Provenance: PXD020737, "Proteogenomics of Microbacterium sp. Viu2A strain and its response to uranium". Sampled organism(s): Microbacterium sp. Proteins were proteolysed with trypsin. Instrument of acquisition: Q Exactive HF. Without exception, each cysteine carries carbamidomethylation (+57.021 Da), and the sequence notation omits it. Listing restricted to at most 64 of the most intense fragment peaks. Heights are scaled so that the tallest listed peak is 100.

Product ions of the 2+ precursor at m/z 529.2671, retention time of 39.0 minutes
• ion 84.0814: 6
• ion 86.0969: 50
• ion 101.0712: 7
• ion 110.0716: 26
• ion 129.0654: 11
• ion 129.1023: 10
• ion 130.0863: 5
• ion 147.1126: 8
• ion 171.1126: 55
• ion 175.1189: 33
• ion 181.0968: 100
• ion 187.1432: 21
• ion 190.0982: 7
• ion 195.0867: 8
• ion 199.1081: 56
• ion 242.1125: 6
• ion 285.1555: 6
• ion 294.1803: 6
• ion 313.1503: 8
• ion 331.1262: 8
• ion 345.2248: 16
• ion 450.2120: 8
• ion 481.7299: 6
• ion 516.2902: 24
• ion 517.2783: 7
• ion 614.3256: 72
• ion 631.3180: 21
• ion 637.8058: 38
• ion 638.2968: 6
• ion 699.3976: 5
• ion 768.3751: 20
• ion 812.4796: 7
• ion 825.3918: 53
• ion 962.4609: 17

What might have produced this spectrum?
GASDIPGDGIR - 99%

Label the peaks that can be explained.
175.12 y1; 345.22 y3; 517.28 y5; 614.33 y6; 129.07 b2; 331.13 b4; 101.07 a2; 86.10 immonium L/I

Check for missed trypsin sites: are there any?
Count: 0.